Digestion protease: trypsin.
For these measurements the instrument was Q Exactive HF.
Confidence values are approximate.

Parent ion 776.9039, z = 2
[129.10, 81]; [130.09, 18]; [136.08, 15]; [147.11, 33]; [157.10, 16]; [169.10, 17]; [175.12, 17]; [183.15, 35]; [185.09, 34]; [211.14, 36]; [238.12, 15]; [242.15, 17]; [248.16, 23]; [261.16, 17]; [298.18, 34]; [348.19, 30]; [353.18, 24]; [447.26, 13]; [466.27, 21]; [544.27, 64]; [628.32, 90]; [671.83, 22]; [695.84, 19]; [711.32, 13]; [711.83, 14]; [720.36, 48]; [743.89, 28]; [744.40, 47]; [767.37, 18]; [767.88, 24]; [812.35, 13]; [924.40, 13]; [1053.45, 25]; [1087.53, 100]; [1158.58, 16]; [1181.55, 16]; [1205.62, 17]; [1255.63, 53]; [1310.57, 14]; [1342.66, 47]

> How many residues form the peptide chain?
Number of residues: 15.

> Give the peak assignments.
y1+ (147.11) | y2+ (261.16) | y3+ (348.19) | y4+ (447.26) | y10+ (1087.53) | y10++ (544.27) | y11+ (1158.58) | y12+ (1255.63) | y12++ (628.32) | y13+ (1342.66) | y13++ (671.83) | y14++ (720.36) | b2+ (211.14) | b3+ (298.18) | b5+ (466.27) | b12+ (1205.62) | y1-H2O+ (129.10) | y1-NH3+ (130.09) | a2+ (183.15) | internal-PS-CO (157.10) | internal-PA (169.10) | internal-PS (185.09) | internal-PSPA (353.18)

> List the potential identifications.
LPSPAPTQANEVSNK, 0.99

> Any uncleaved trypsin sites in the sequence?
Zero missed sites.

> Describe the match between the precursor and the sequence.
Compared with the calculated m/z (776.9019), the error amounts to +2.5 ppm.